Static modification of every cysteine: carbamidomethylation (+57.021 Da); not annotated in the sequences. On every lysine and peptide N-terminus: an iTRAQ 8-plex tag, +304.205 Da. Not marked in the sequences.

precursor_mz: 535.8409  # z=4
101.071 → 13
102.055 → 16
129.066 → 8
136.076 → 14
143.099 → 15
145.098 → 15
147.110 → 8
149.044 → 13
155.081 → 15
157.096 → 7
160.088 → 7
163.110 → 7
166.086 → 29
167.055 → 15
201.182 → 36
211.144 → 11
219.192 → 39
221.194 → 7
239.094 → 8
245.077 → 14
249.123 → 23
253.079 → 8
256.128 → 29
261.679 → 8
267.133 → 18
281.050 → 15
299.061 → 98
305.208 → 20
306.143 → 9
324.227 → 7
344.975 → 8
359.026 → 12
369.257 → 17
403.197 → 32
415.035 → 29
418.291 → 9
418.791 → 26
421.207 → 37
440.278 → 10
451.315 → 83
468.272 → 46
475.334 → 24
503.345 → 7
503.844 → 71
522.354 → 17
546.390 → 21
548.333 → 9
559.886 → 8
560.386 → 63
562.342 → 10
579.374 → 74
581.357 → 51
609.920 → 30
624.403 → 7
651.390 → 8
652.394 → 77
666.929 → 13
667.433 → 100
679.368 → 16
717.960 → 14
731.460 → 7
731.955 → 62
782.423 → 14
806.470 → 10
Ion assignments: 451.315: y1+ +K, 522.354: y2+ +A, 261.679: y2++, 579.374: y3+ +G, 369.257: b1++ +K, 418.791: b2++ +V, 475.334: b3++ +L, 503.844: b4++ +G, 560.386: b5++ +I, 609.920: b6++ +V, 667.433: b7++ +D, 731.955: b8++ +E, 562.342: y3-NH3+, 102.055: imm E, 305.208: cleaved tag
Call: KVLGIVDEVGAK
Reliability: confident, 99%
Mods: only the fixed ones; Formula: C76[13C]21H170N23[15N]3O26; Theoretical neutral mass: 2139.3395 Da; Precursor error: -2.3 ppm; Explained intensity: 40%; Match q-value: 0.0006; Neutral mass: 2139.334 Da; Stretches of unproven order: none

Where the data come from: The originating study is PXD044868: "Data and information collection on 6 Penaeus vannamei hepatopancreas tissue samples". The biological source of the sample is Penaeus vannamei. Sample conditions: material: hepatopancreas; treatment: white spot syndrome virus infection; time: 12 h post infection. Protease for the digest: trypsin. The mass spectrometer was Q Exactive HF.